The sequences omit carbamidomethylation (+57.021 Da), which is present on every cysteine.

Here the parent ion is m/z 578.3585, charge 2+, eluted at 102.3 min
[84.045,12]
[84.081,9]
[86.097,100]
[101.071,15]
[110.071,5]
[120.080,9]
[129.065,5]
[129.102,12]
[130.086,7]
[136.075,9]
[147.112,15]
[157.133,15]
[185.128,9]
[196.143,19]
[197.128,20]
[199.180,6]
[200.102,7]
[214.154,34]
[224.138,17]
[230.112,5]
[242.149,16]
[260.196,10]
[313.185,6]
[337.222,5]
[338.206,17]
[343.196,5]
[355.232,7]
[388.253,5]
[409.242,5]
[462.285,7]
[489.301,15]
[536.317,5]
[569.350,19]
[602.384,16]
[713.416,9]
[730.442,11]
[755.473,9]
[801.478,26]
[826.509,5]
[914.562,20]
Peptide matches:
1. QLLAQLTQLK (prob. 0.99)
Chemical formula: C52H94N14O15
Error: +0.1 ppm
Cleavages seen: 8 of 9
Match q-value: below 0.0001
Protein's organism: Sparus aurata
Observed mass: 1154.702 Da
Order not shown by the fragments: Q1-L2
Assignments: 84.045: imm(Q-17), 84.081: imm(K-17), 86.097: imm(L/I), 101.071: a(1), 129.102: y(1)-18, 130.086: y(1)-17, 147.112: y(1), 157.133: int(LA-28), 185.128: int(LA), 200.102: int(AQ), 214.154: a(2), 224.138: b(2)-18, 230.112: int(TQ), 242.149: b(2), 260.196: y(2), 313.185: int(LAQ), 337.222: b(3)-18, 338.206: b(3)-17, 343.196: int(QLT), 355.232: b(3), 388.253: y(3), 409.242: b(4)-17, 489.301: y(4), 536.317: b(5)-18, 569.350: p-18(2+), 602.384: y(5), 713.416: y(6)-17, 730.442: y(6), 801.478: y(7), 914.562: y(8)

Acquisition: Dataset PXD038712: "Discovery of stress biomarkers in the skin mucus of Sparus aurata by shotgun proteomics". Sample origin: Sparus aurata. The proteins were cleaved with trypsin. Data were collected on Q Exactive.